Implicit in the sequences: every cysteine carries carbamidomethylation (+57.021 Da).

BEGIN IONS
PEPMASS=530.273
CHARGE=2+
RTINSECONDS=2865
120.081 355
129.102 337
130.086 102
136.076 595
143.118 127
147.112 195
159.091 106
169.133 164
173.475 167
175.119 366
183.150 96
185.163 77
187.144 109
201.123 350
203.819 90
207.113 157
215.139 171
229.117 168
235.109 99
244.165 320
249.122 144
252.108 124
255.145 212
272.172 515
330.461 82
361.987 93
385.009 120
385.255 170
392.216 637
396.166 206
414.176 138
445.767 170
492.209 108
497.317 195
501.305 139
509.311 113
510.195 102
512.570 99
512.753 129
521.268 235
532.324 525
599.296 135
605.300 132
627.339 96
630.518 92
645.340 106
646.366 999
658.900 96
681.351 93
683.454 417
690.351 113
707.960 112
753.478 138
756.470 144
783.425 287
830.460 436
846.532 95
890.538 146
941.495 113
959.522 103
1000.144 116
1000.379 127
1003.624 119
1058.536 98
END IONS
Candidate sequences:
1) EFHNFIPR (99%)
Elemental formula: C50H70N14O12 | Calculated mass: 1058.5298 Da | Bonds covered: 6 of 7 | From protein: Transmembrane protein 135 (Tmem135, Q9CYV5) | Protein positions: 434-441 | Species: Mus musculus
Matched peaks:
120.081	immonium F
175.119	y1+
249.122	a2+
255.145	y2-NH3+
272.172	y2+
385.255	y3+
392.216	y6++
396.166	b3-H2O+
414.176	b3+
521.268	p-H2O++
532.324	y4+
646.366	y5+
783.425	y6+

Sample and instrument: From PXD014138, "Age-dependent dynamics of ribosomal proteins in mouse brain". The sample was sourced from Mus musculus. Conditions of this sample: strain: CD-1 IGS. Enzymatic digestion was performed using trypsin. Recorded on Orbitrap Fusion.